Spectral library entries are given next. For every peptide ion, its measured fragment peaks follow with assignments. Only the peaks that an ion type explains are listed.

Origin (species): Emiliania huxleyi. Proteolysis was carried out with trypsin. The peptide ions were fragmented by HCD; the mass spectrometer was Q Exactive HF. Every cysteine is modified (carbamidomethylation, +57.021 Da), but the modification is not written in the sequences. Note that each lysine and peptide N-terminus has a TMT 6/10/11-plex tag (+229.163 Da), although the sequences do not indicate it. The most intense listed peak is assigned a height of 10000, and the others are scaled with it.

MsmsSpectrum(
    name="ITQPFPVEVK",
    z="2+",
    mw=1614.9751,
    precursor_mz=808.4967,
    peakList={120.081: (510, "immonium F"), 169.134: (598, "int. PV-CO"), 197.129: (410, "int. PV"), 217.134: (386, "int. PF-CO"), 230.170: (10000, "cleaved tag"), 245.129: (337, "int. PF"), 315.260: (1697, "a1"), 326.171: (605, "int. PVE"), 343.255: (2137, "b1"), 376.276: (3342, "y1"), 416.307: (269, "a2"), 426.292: (577, "b2-H2O"), 444.302: (1350, "b2"), 475.345: (1349, "y2"), 544.366: (609, "a3"), 554.350: (374, "b3-H2O"), 572.361: (1417, "b3"), 604.388: (695, "y3"), 800.508: (1119, "y5"), 1044.630: (616, "y7")}
)
Estimated probability: 0.99

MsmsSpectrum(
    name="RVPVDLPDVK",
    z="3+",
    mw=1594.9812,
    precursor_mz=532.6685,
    peakList={185.092: (630, "int. PD-CO"), 193.639: (941, "b1²⁺"), 213.087: (1356, "int. PD"), 230.170: (3826, "cleaved tag"), 291.700: (426, "b3²⁺"), 312.155: (967, "int. PVD"), 341.234: (425, "b4²⁺"), 344.216: (553, "y4²⁺"), 376.276: (3599, "y1"), 386.271: (823, "b1"), 398.748: (10000, "b5²⁺"), 455.290: (354, "b6²⁺"), 468.313: (2842, "b2-NH3"), 475.344: (4702, "y2"), 561.329: (535, "b8²⁺"), 590.371: (1444, "y3"), 687.424: (1105, "y4"), 779.461: (684, "b5-NH3"), 796.488: (1216, "b5"), 800.509: (369, "y5")}
)
Estimated probability: 0.99

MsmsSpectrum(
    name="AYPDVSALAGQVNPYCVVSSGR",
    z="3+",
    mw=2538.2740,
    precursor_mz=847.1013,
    peakList={136.076: (2470, "immonium Y"), 157.134: (1671, "int. AL-CO"), 175.119: (2772, "y1"), 185.129: (1491, "int. AL"), 186.088: (2508, "int. GQ"), 213.087: (1645, "int. PD"), 230.171: (9075, "cleaved tag"), 232.141: (1389, "y2"), 301.208: (3481, "b1"), 319.173: (1483, "y3"), 406.205: (3811, "y4"), 464.271: (7899, "b2"), 505.273: (2318, "y5"), 676.351: (10000, "b4"), 775.419: (1416, "b5"), 844.442: (5072, "b6-H2O"), 862.458: (1374, "b6"), 933.489: (4840, "b7"), 1024.489: (1476, "y9")}
)
Estimated probability: 0.99

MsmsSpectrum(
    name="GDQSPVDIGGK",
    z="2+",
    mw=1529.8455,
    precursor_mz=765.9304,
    peakList={230.170: (10000, "cleaved tag"), 259.197: (484, "a1"), 287.192: (1221, "b1"), 312.156: (695, "int. PVD"), 376.276: (1624, "y1"), 402.219: (6343, "b2"), 433.297: (1181, "y2"), 490.319: (2803, "y3"), 502.283: (709, "a3"), 530.278: (1967, "b3"), 589.315: (1466, "a4"), 599.299: (383, "b4-H2O"), 603.403: (4043, "y4"), 617.310: (1678, "b4"), 718.430: (613, "y5"), 813.431: (381, "b6"), 914.551: (1527, "y7"), 928.458: (3047, "b7")}
)
Estimated probability: 0.99

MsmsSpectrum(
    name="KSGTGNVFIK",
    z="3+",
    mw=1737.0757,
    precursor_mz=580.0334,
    peakList={120.081: (1810, "immonium F"), 230.170: (10000, "cleaved tag"), 376.276: (6445, "y1"), 416.768: (545, "b4²⁺"), 445.279: (753, "b5²⁺"), 489.360: (2126, "y2"), 502.301: (5127, "b6²⁺"), 551.835: (1154, "b7²⁺"), 574.357: (514, "parent-NH3³⁺"), 625.370: (635, "b8²⁺"), 636.429: (1451, "y3"), 1003.594: (699, "b6")}
)
Estimated probability: 0.99

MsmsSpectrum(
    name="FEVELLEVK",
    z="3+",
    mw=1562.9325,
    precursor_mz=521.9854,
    peakList={102.055: (917, "immonium E"), 120.081: (1179, "immonium F"), 199.181: (775, "int. LL-CO"), 215.139: (1271, "int. EL-CO"), 227.176: (300, "int. LL"), 230.170: (6592, "cleaved tag"), 243.134: (696, "int. EL"), 349.244: (494, "a1"), 359.250: (324, "y1-NH3"), 376.276: (10000, "y1"), 377.239: (1030, "b1"), 475.345: (5566, "y2"), 478.286: (595, "a2"), 506.282: (3120, "b2"), 577.354: (434, "a3"), 586.377: (1273, "y3-H2O"), 604.387: (2223, "y3"), 605.350: (2703, "b3"), 706.397: (535, "a4"), 734.393: (4419, "b4"), 819.480: (336, "a5"), 847.476: (1544, "b5")}
)
Estimated probability: 0.99